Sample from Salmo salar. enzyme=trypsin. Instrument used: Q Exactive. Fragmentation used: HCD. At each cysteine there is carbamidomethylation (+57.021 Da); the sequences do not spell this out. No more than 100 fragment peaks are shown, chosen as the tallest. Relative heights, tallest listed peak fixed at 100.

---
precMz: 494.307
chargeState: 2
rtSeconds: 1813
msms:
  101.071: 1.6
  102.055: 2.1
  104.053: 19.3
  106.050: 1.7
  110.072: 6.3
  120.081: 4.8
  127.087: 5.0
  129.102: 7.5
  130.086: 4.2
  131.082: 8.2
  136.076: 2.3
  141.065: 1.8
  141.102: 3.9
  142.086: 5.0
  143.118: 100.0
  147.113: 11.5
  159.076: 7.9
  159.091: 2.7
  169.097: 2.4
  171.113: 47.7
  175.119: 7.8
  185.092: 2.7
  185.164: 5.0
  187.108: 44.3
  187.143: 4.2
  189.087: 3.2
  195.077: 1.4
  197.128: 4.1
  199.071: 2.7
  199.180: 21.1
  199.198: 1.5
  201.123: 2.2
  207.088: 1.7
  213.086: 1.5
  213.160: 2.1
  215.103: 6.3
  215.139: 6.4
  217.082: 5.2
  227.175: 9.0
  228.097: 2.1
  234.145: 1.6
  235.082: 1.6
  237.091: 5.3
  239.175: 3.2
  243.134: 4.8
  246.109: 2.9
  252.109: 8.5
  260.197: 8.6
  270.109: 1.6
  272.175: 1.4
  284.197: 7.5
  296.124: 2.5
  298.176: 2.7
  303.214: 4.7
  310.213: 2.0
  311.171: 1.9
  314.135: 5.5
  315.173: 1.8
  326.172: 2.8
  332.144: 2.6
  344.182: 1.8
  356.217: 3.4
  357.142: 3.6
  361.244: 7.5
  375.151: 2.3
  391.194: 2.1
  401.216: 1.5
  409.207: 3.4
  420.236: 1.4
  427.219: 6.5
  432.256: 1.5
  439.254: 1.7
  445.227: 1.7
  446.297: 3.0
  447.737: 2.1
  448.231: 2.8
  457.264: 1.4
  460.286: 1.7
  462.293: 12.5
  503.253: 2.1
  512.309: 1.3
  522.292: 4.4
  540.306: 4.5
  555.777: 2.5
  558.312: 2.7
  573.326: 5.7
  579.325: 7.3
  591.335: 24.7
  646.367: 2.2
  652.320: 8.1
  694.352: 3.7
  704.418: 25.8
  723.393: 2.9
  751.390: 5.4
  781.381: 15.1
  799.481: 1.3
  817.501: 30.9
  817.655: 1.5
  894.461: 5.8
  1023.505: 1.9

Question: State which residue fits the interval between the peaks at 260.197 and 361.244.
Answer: Gap 101.047: threonine (T), residue mass 101.048.

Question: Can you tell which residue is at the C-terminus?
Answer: Lysine [K].

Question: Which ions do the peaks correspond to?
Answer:
a2: 143.118
b2: 171.113
y7: 817.501
y6: 704.418
y5: 591.335
internal-LL-CO: 199.180
y4: 462.293
y1: 147.113
internal-LL: 227.175
y2: 260.197
b3: 284.197
y1-H2O: 129.102
y3: 361.244
internal-TL: 215.139
y5-H2O: 573.326
internal-ETT-H2O: 314.135
internal-VL-CO: 185.164
internal-LE: 243.134
y1-NH3: 130.086
internal-TL-CO: 187.143
internal-TL-H2O: 197.128
internal-LLE: 356.217
internal-LET-H2O: 326.172
internal-ETT: 332.144
internal-VL: 213.160
Imm-E: 102.055
internal-LET: 344.182
internal-LETT: 445.227
internal-LLET: 457.264

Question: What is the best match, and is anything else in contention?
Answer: AVLLETTLK (very high, 99%)
Looks chimeric with: DVSASEISDFEKR (3+), giving y1 175.119, b2 215.103, y2 303.214, y3 432.256, y4 579.325, y5 694.352, y6 781.381, y7 894.461, y8 1023.505